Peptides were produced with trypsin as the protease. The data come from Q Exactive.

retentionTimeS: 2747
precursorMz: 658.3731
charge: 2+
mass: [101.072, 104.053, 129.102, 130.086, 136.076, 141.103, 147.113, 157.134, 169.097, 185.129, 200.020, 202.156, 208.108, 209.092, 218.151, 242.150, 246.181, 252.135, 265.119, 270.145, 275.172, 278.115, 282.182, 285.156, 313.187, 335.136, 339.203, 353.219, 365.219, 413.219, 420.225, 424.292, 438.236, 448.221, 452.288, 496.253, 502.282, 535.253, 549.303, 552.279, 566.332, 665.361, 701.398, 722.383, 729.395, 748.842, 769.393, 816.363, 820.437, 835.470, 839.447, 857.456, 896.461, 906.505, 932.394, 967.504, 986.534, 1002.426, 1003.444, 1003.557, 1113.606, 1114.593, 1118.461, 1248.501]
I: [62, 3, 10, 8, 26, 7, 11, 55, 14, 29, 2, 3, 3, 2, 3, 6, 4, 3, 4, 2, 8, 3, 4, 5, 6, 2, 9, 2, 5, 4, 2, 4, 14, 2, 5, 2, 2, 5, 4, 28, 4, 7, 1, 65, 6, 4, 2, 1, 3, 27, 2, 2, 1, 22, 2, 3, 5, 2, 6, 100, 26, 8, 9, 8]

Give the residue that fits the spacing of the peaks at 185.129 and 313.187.
Peak-to-peak difference 128.058; matches glutamine (Q), residue mass 128.059.

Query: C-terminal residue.
Lysine, K.

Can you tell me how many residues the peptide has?
Residues: 13.

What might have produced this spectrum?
{"ALQPAIGINYGAK": "99%"}

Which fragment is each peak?
y_1 147.11
y_2 218.15
y_3 275.17
y_4 438.24
y_5 552.28
y_6 665.36
y_7 722.38
y_8 835.47
y_9 906.51
y_10 1003.56
y_10++ 502.28
b_2 185.13
b_3 313.19
y_1-H2O 129.10
y_1-NH3 130.09
y_4-H2O 420.23
y_5-NH3 535.25
y_10-NH3 986.53
y_11-NH3 1114.59
a_2 157.13
PA-CO internal 141.10
PA internal 169.10
LQ internal 242.15
NY internal 278.12
PAI internal 282.18
GIN internal 285.16
NYG internal 335.14
LQP internal 339.20
GINY internal 448.22
PAIGI internal 452.29
PAIGIN internal 566.33
immonium Q 101.07
immonium Y 136.08

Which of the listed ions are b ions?
b2 and b3.